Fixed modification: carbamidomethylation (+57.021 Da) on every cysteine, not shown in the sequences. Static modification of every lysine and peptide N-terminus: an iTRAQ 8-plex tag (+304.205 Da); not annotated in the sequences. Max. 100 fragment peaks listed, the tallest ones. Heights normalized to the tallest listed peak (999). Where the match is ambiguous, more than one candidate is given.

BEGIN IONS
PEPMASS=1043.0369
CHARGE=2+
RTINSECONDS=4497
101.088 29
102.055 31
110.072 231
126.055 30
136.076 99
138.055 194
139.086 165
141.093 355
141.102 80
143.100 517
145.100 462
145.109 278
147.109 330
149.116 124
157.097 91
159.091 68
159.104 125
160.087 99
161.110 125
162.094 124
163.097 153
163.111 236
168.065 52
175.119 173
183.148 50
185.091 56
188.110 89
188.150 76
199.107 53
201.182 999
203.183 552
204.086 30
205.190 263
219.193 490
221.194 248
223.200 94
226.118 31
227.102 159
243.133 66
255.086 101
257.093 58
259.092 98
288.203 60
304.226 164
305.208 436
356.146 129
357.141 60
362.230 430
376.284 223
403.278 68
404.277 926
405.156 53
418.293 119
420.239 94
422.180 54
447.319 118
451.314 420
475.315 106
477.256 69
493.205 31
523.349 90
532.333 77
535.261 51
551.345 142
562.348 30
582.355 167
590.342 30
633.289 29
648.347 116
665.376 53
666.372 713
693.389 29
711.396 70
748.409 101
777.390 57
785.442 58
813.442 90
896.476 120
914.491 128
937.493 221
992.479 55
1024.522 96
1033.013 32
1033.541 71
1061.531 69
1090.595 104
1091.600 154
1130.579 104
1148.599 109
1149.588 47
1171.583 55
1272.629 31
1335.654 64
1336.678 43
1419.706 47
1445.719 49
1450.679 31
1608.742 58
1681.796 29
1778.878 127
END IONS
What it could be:
#1 VFDFTFSPEEMK | 99%
Monoisotopic mass: 2084.0750 Da
Error: -7.5 ppm
Matched intensity: 30%
Fragment ions: 451.314 y1 +K | 582.355 y2 +M | 711.396 y3 +E | 937.493 y5 +PE | 1024.522 y6 +S | 1171.583 y7 +F | 1272.629 y8 +T | 1419.706 y9 +F | 1681.796 y11 +FD | 404.277 b1 +V | 551.345 b2 +F | 666.372 b3 +D | 813.442 b4 +F | 914.491 b5 +T | 1148.599 b7 +FS | 693.389 y3-H2O | 896.476 b5-H2O | 1130.579 b7-H2O | 376.284 a1 | 523.349 a2 | 785.442 a4 | 356.146 int(PEE) | 102.055 E immonium | 305.208 whole tag
Looks chimeric with: GLGTDEDSLIEIICSR [z=2] - 175.119 y1 | 422.180 y3 | 475.315 b2 | 532.333 b3 | 535.261 y4 | 648.347 y5 | 748.409 b5 | 777.390 y6 | 992.479 b7

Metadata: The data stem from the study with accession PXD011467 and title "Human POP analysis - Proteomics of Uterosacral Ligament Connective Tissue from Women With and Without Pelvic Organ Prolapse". The sample originates from Homo sapiens. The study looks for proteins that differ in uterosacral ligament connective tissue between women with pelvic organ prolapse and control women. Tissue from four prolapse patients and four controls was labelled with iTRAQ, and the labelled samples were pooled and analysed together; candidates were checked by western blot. Conditions of this sample: material: uterosacral ligament connective tissue. The peptides result from digestion with trypsin. Source instrument: Q Exactive.